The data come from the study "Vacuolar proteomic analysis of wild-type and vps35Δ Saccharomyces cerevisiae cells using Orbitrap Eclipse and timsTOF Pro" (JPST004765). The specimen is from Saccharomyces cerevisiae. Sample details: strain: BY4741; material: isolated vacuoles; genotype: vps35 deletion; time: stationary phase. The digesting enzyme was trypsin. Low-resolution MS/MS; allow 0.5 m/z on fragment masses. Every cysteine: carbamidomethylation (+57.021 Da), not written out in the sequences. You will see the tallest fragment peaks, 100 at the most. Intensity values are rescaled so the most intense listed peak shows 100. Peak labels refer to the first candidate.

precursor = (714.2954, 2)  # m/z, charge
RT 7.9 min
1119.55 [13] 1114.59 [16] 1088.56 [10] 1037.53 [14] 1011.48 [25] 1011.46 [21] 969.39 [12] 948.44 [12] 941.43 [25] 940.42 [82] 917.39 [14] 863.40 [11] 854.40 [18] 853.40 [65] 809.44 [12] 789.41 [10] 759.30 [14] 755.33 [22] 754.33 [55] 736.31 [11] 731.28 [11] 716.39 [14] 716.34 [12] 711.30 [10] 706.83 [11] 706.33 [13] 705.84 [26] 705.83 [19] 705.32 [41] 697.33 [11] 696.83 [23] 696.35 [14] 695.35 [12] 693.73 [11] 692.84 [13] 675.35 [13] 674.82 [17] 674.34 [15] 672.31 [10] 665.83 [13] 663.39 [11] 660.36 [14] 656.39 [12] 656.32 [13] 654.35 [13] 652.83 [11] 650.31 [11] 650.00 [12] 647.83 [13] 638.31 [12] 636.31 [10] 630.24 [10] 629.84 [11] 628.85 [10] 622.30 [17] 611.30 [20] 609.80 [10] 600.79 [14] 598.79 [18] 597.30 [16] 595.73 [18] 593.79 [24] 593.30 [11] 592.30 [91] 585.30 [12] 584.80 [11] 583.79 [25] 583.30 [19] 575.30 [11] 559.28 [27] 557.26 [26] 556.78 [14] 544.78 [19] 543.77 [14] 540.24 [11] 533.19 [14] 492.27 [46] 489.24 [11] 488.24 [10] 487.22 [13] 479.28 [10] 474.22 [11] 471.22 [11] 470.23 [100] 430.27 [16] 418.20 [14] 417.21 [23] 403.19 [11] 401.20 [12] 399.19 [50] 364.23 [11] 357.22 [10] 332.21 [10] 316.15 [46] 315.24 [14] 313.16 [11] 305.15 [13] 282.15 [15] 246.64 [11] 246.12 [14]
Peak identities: 492.27: y_4, 754.33: y_6 +DM[Oxidation], 853.40: y_7 +V, 940.42: y_8 +S, 1011.48: y_9 +A, 592.30: y_11²⁺ +AT, 316.15: b_3 +DEA, 417.21: b_4 +T, 488.24: b_5 +A, 575.30: b_6 +S, 674.34: b_7 +V, 789.41: b_8 +D, 474.22: y_4-H2O, 622.30: y_5-NH3, 736.31: y_6-H2O, 399.19: b_4-H2O, 470.23: b_5-H2O, 557.26: b_6-H2O, 656.32: b_7-H2O, 705.32: parent-H2O²⁺, 471.22: b_5-H2O isotope, 755.33: y_6 isotope, 854.40: y_7 isotope, 941.43: y_8 isotope
Suggested sequence: DEATASVDM[Oxidation]ETDK - very high
PTMs: oxidation on M9 | Formula: C55H90N14O28S | Calculated mass: 1426.5770 Da | Explained intensity: 44% | Bonds covered: 8 of 12 | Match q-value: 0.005 | Observed mass: 1426.576 Da | Residues whose order the peaks leave open: D1-E2, E10-K13